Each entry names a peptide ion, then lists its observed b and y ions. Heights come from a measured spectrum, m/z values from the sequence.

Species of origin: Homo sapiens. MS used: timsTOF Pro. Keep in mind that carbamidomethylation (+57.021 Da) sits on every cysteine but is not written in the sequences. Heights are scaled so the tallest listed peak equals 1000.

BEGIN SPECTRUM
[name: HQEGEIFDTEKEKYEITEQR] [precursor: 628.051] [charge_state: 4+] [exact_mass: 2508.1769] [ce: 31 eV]
#m/e,intensity,annotation
266.125,191,b2
303.178,416,y2
395.167,136,b3
432.220,269,y3
452.189,284,b4
529.233,428,b9^2+
533.268,416,y4
533.780,156,y8^2+
581.231,1000,b5
598.301,78,y9^2+
646.352,420,y5
662.349,494,y10^2+
694.315,303,b6
722.323,358,b12^2+
726.870,296,y11^2+
775.394,642,y6
777.394,284,y12^2+
786.370,198,b13^2+
834.907,420,y13^2+
841.384,43,b7
867.902,214,b14^2+
908.442,436,y14^2+
932.423,167,b15^2+
938.458,183,y7
956.411,101,b8
1066.553,43,y8
1104.011,140,b18^2+
1122.537,105,y18^2+
1186.501,97,b10
1195.595,39,y9
END SPECTRUM

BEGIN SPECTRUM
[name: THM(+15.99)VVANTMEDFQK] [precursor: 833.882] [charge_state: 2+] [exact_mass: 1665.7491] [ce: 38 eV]
#m/e,intensity,annotation
239.114,1000,b2
386.149,476,b3
422.240,690,y3
485.218,373,b4
537.267,397,y4
584.286,817,b5
655.323,428,b6
666.309,452,y5
769.366,95,b7
797.350,95,y6
898.398,389,y7
1001.454,302,b9
1012.440,79,y8
1083.478,325,y9
1130.497,365,b10
1182.546,79,y10
1245.524,444,b11
END SPECTRUM

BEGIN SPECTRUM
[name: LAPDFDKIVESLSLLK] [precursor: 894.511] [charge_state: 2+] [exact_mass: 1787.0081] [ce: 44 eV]
#m/e,intensity,annotation
260.197,1000,y2
373.281,342,y3
397.208,564,b4
460.313,632,y4
544.277,479,b5
573.397,179,y5
659.304,376,b6
660.429,461,y6
787.398,85,b7
789.472,615,y7
888.540,829,y8
900.483,504,b8
999.551,350,b9
1001.624,197,y9
1128.594,367,b10
1129.719,214,y10
1215.626,342,b11
1244.746,85,y11
1391.814,171,y12
1528.826,513,b14
1603.894,214,y14
END SPECTRUM

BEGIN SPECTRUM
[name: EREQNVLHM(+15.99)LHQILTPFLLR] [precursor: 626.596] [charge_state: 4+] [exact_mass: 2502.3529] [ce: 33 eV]
#m/e,intensity,annotation
288.203,128,y2
323.208,390,y5^2+
329.151,450,b5^2+
373.732,188,y6^2+
378.685,185,b6^2+
401.287,182,y3
415.194,177,b3
503.757,205,b8^2+
543.252,140,b4
548.355,299,y4
577.275,177,b9^2+
619.374,245,y10^2+
633.817,217,b10^2+
645.408,1000,y5
657.295,268,b5
702.346,539,b11^2+
746.456,470,y6
749.434,162,y12^2+
756.363,353,b6
766.375,239,b12^2+
817.964,197,y13^2+
822.917,242,b13^2+
859.540,470,y7
869.448,117,b7
972.624,191,y8
978.510,74,b16^2+
1006.506,80,b8
1100.683,57,y9
1153.542,202,b9
1187.662,177,y19^2+
1237.742,185,y10
1266.626,205,b10
END SPECTRUM

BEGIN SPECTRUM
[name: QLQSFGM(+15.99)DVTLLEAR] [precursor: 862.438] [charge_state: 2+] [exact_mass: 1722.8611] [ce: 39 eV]
#m/e,intensity,annotation
242.150,389,b2
246.156,957,y2
370.208,605,b3
375.199,1000,y3
457.241,327,b4
488.283,574,y4
601.367,871,y5
604.309,247,b5
661.330,191,b6
702.414,519,y6
801.483,469,y7
808.366,265,b7
916.510,179,y8
1022.461,235,b9
1063.545,457,y9
1120.567,352,y10
1236.593,389,b11
1267.635,62,y11
1354.667,296,y12
END SPECTRUM

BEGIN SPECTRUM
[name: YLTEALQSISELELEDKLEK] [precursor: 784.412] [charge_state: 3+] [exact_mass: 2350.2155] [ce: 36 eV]
#m/e,intensity,annotation
276.155,198,y2
277.155,549,b2
378.202,146,b3
381.206,174,y6^2+
389.239,163,y3
507.245,448,b4
517.334,316,y4
558.811,302,y9^2+
578.282,406,b5
623.332,160,y10^2+
632.361,128,y5
666.848,142,y11^2+
691.366,184,b6
723.390,35,y12^2+
761.404,156,y6
766.906,250,y13^2+
819.425,104,b7
830.936,417,y14^2+
874.488,215,y7
887.478,288,y15^2+
906.457,163,b8
922.996,330,y16^2+
987.518,104,y17^2+
1003.531,156,y8
1038.041,569,y18^2+
1038.541,1000,b18^2+
1094.583,184,y19^2+
1106.573,108,b10
1116.615,35,y9
1235.615,139,b11
1245.657,243,y10
1332.689,97,y11
1445.773,73,y12
1532.805,184,y13
END SPECTRUM

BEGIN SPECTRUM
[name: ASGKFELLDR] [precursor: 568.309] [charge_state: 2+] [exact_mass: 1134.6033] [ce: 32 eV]
#m/e,intensity,annotation
216.098,116,b3
290.146,178,y2
344.193,139,b4
403.230,211,y3
491.261,177,b5
516.314,258,y4
620.304,106,b6
645.357,706,y5
733.388,16,b7
792.425,1000,y6
846.472,70,b8
920.520,41,y7
961.499,38,b9
977.541,116,y8
1064.573,18,y9
END SPECTRUM

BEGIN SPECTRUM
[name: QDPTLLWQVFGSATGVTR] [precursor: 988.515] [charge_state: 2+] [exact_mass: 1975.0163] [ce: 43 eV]
#m/e,intensity,annotation
244.093,889,b2
375.235,790,y3
432.257,358,y4
442.193,136,b4
533.304,629,y5
555.277,1000,b5
604.341,691,y6
668.361,148,b6
691.373,556,y7
748.395,457,y8
854.441,519,b7
895.463,741,y9
982.499,358,b8
994.532,123,y10
1081.568,494,b9
END SPECTRUM

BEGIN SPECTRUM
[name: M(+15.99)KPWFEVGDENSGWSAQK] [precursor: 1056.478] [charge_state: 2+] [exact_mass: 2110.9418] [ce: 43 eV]
#m/e,intensity,annotation
275.171,766,y2
276.138,636,b2
433.241,636,y4
559.270,506,b4
676.341,480,y6
763.373,468,y7
835.381,1000,b6
877.416,468,y8
1006.459,130,y9
1178.507,506,y11
1277.576,468,y12
1406.618,273,y13
END SPECTRUM

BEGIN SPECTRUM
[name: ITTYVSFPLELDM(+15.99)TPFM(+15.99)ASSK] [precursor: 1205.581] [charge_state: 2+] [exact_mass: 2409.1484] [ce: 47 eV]
#m/e,intensity,annotation
316.187,513,b3
392.214,645,y4
479.250,921,b4
578.318,645,b5
665.350,132,b6
783.371,763,y7
812.419,1000,b7
884.418,658,y8
1022.556,329,b9
1146.481,566,y10
1259.565,619,y11
1264.682,132,b11
1598.744,592,y14
END SPECTRUM

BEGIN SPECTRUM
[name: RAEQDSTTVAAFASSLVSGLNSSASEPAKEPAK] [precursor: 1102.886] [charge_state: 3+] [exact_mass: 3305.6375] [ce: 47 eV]
#m/e,intensity,annotation
315.203,500,y3
444.245,373,y4
494.738,585,b9^2+
530.257,788,b10^2+
565.775,1000,b11^2+
600.274,593,b5
639.310,398,b12^2+
674.828,627,b13^2+
718.344,848,b14^2+
740.430,186,y7
743.381,941,y15^2+
786.897,356,y16^2+
818.402,754,b16^2+
869.473,254,y8
889.401,313,b8
936.489,313,y19^2+
988.469,93,b9
1027.542,458,y10
1059.506,559,b10
1114.574,424,y11
1130.544,339,b11
1315.649,85,y13
1496.728,212,b30^2+
1671.855,169,y17
END SPECTRUM

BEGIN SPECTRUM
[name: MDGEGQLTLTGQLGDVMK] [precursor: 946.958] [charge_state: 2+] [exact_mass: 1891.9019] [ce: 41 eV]
#m/e,intensity,annotation
549.270,1000,y5
662.354,888,y6
731.303,181,b7
790.413,715,y7
945.435,198,b9
948.482,939,y9
1103.504,319,b11
1231.562,517,b12
1344.646,440,b13
END SPECTRUM

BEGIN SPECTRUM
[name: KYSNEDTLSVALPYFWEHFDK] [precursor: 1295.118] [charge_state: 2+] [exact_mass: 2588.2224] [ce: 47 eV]
#m/e,intensity,annotation
493.241,169,b4
546.267,506,y4
622.283,714,b5
737.310,1000,b6
861.389,740,y6
951.442,143,b8
1038.474,325,b9
1137.542,948,b10
1268.573,351,y9
1321.663,325,b12
1381.658,286,y10
END SPECTRUM